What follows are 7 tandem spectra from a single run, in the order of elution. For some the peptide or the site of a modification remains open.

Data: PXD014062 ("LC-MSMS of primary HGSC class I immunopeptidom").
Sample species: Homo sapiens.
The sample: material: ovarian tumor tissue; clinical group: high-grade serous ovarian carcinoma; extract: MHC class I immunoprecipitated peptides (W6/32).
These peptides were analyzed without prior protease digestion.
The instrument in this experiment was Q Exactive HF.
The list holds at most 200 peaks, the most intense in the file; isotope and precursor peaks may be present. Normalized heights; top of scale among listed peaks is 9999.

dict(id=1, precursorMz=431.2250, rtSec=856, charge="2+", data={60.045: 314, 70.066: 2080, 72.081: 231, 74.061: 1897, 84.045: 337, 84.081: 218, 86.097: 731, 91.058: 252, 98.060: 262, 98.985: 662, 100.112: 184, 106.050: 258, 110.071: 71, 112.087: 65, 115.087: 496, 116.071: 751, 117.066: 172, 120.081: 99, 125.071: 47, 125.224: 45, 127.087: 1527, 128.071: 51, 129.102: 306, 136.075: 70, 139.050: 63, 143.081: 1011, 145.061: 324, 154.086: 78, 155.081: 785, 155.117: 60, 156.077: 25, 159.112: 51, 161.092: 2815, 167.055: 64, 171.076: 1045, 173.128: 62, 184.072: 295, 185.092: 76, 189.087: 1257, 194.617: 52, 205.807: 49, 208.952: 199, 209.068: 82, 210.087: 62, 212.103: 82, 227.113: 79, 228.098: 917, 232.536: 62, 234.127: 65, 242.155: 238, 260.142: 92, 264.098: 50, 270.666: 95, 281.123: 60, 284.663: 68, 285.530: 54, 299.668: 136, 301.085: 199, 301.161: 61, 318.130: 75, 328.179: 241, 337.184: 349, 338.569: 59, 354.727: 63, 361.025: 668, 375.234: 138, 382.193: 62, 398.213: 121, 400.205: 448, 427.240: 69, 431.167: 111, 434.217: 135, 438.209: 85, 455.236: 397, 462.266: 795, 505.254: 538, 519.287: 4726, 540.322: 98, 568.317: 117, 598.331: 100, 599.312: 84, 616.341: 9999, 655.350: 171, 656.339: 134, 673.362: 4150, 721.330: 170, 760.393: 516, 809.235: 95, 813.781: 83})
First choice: TSGPGSRIS (confidence 0.99)
Modifications: none | Cleavages seen: 7 of 8 | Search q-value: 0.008 | Protein match: Keratin, type II cytoskeletal 8 (KRT8, P05787) | Position in protein: 26-34
Fragment annotation: 60.045 is S immonium | 70.066 is P immonium | 74.061 is a1 | 86.097 is L/I immonium | 106.050 is y1 | 112.087 is R-NH3 immonium | 117.066 is internal SG-CO | 127.087 is internal GP-CO | 145.061 is internal SG | 155.081 is internal GP | 161.092 is a2 | 171.076 is b2-H2O | 189.087 is b2 | 212.103 is internal GPG | 228.098 is b3-H2O | 299.668 is y6-H2O++ | 301.161 is internal GSR | 328.179 is y7-H2O++ | 337.184 is y7++ | 375.234 is y3 | 398.213 is internal PGSR | 462.266 is y4 | 519.287 is y5 | 598.331 is y6-H2O | 599.312 is y6-NH3 | 616.341 is y6 | 655.350 is y7-H2O | 656.339 is y7-NH3 | 673.362 is y7 | 760.393 is y8

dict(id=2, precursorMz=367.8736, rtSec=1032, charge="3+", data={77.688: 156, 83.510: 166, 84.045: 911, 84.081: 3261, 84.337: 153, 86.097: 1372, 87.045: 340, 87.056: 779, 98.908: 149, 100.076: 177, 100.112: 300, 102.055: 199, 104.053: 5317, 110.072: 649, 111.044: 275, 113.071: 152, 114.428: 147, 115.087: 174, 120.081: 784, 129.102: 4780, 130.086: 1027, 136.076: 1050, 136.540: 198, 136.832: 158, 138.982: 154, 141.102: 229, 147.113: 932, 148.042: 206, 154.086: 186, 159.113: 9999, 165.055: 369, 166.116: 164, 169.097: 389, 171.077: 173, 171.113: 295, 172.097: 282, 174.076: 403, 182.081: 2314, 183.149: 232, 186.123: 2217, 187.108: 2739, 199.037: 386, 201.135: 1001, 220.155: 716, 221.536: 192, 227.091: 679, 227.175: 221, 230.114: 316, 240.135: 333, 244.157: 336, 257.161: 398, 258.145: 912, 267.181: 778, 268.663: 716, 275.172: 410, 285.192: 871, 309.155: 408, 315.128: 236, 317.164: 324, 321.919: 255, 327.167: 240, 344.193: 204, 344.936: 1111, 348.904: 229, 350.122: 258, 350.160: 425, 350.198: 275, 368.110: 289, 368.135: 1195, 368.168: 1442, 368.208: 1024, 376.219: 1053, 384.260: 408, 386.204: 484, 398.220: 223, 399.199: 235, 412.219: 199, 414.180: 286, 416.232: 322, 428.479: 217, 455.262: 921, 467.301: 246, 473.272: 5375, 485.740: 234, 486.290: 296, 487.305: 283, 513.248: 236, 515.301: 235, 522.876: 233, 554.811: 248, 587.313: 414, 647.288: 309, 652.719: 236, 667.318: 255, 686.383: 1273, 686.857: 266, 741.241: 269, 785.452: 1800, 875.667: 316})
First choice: MGKVVNPTQK (confidence 0.99)
Modifications: none | Cleavages seen: 7 of 9 | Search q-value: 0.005 | Protein match: Alpha-1-antitrypsin (SERPINA1, P01009) | Position in protein: 409-418
Fragment annotation: 84.045 is Q-NH3 immonium | 84.081 is K-NH3 immonium | 87.056 is N immonium | 104.053 is M immonium | 129.102 is y1-H2O | 130.086 is y1-NH3 | 147.113 is y1 | 257.161 is y2-H2O | 258.145 is y2-NH3 | 275.172 is y2 | 285.192 is internal GKV | 309.155 is internal PTQ-H2O | 317.164 is b3 | 327.167 is internal PTQ | 376.219 is y3 | 384.260 is internal GKVV | 398.220 is b4-H2O | 412.219 is internal VNPT | 416.232 is b4 | 455.262 is y4-H2O | 473.272 is y4 | 487.305 is a5 | 515.301 is b5 | 587.313 is y5 | 686.383 is y6 | 785.452 is y7

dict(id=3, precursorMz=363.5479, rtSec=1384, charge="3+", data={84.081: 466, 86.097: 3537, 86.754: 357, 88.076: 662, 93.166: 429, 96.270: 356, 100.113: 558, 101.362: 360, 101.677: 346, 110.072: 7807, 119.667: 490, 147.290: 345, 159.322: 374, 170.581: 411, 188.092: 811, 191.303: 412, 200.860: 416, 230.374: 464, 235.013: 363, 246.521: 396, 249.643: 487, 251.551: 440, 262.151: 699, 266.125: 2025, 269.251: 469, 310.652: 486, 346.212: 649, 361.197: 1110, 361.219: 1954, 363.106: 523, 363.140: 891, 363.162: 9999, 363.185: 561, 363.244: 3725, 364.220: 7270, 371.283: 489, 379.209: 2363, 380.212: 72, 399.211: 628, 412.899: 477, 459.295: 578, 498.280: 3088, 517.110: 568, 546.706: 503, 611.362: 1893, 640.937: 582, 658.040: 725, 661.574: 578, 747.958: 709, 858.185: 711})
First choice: HQLVLHSRV (confidence 0.90)
Modifications: none | Cleavages seen: 5 of 8 | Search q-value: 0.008 | Protein match: Zinc finger protein 217 (ZNF217, O75362) | Position in protein: 388-396
Fragment annotation: 86.097 is L/I immonium | 110.072 is H immonium | 249.643 is y4++ | 266.125 is b2 | 361.197 is b3-H2O | 361.219 is y3 | 379.209 is b3 | 380.212 is b3 M+1 | 498.280 is y4 | 611.362 is y5

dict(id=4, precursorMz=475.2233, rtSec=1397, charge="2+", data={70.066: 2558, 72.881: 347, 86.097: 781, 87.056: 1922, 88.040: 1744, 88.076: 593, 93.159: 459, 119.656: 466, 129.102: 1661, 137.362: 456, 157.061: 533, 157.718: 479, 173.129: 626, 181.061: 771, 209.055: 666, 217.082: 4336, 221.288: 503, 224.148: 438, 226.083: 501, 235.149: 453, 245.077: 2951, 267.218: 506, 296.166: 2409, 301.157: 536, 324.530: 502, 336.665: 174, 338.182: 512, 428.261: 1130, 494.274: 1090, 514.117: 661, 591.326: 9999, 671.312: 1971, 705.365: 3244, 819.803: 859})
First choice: DENPGVRY (confidence 0.90)
Modifications: none | Cleavages seen: 4 of 7 | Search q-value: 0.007 | Protein match: Syntaxin-binding protein 3 (STXBP3, O00186) | Position in protein: 189-196
Fragment annotation: 70.066 is P immonium | 87.056 is N immonium | 88.040 is a1 | 217.082 is a2 | 245.077 is b2 | 296.166 is y5++ | 338.182 is y2 | 494.274 is y4 | 591.326 is y5 | 705.365 is y6

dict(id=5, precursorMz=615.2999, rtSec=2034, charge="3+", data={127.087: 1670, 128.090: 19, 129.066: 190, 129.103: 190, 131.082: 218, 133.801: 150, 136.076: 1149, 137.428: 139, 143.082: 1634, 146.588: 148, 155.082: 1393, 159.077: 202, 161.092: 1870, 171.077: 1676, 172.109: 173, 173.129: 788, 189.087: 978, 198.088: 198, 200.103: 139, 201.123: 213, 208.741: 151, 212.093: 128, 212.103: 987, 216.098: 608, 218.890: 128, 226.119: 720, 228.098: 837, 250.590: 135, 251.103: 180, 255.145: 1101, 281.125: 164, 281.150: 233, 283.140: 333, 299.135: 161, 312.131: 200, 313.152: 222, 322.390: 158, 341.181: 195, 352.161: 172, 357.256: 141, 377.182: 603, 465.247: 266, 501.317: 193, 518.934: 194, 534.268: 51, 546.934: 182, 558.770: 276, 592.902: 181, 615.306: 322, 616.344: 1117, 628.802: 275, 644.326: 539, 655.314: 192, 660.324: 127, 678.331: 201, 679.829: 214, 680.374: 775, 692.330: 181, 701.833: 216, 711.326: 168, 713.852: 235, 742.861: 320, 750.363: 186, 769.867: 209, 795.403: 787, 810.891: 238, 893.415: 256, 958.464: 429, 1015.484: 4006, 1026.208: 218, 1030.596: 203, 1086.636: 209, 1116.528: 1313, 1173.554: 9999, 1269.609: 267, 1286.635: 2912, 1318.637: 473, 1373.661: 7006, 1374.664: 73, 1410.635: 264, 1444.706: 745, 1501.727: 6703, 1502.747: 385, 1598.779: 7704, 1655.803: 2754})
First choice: no reliable match

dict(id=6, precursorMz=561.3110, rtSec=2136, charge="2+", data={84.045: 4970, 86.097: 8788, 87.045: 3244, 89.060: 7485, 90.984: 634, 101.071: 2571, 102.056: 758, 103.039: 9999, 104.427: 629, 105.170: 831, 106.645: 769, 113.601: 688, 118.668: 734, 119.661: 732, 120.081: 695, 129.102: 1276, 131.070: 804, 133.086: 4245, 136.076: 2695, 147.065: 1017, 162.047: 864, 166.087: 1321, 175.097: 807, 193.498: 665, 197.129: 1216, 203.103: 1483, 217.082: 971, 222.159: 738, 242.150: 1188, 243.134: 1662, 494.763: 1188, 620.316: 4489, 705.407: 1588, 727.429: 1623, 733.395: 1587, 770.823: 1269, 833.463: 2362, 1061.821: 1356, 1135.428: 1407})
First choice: no peptide assigned

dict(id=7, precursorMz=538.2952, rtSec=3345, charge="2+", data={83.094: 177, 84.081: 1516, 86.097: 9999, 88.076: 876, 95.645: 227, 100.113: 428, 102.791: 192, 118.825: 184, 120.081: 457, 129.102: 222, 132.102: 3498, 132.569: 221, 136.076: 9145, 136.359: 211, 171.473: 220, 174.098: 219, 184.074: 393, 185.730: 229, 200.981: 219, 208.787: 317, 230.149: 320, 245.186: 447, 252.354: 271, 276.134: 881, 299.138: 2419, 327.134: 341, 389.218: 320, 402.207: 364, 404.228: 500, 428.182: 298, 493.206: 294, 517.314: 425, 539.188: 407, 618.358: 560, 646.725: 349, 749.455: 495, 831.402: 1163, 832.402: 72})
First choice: YYTKGFALL (confidence 0.55)
Fragment annotation: 84.081 is K-NH3 immonium | 86.097 is L/I immonium | 120.081 is F immonium | 132.102 is y1 | 136.076 is Y immonium | 230.149 is internal TK | 245.186 is y2 | 276.134 is internal GFA | 299.138 is a2 | 327.134 is b2 | 389.218 is internal GFAL | 404.228 is internal KGFA | 428.182 is b3 | 749.455 is y7 | 831.402 is b7 | 832.402 is b7 M+1